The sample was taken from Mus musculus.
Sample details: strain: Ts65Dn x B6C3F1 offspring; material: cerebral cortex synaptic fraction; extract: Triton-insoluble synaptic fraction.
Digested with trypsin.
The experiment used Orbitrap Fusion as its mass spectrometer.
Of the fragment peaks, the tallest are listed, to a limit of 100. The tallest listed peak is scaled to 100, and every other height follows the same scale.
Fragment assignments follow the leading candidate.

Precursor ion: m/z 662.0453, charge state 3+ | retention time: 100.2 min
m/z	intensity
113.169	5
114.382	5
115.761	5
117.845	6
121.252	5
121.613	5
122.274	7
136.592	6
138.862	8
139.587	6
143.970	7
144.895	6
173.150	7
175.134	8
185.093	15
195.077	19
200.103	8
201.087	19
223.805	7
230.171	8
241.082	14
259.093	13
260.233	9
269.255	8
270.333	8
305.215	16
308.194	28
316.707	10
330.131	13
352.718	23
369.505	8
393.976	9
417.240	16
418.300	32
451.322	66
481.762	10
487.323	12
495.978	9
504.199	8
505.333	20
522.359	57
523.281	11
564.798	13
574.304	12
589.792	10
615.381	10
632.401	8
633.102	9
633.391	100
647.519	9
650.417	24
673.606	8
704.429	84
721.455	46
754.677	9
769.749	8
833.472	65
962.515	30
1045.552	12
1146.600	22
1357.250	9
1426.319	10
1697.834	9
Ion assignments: {"y1+ +K[+304.2071]": 451.322, "y2+ +A": 522.359, "y3+ +Q": 650.417, "y4+ +A": 721.455, "b1+ +[+304.2071]-L": 418.300, "b2+ +S": 505.333, "b3+ +Q": 633.391, "b4+ +A": 704.429, "b5+ +E": 833.472, "b6+ +E": 962.515, "y4-NH3++": 352.718, "b2-H2O+": 487.323, "b3-H2O+": 615.381, "b7-H2O+": 1045.552, "b8-H2O+": 1146.600, "int(QA)": 200.103, "int(AE)": 201.087, "int(EE-H2O)": 241.082, "int(EE)": 259.093, "int(AEE)": 330.131, "intact tag": 305.215}
Interpretation: [+304.2071]-LSQAEETTVAQAK[+304.2071]
Probability correct: 99%
Modifications: a TMTpro tag on the N-terminus and a TMTpro tag on K13
Molecular formula: C73[13C]14H148N18[15N]4O29
Monoisotopic mass: 1983.1134 Da
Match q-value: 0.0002
From protein: A-kinase anchor protein 5 (Akap5, D3YVF0)
Protein's organism: Mus musculus
Order not fixed by the main ion series: T7-V9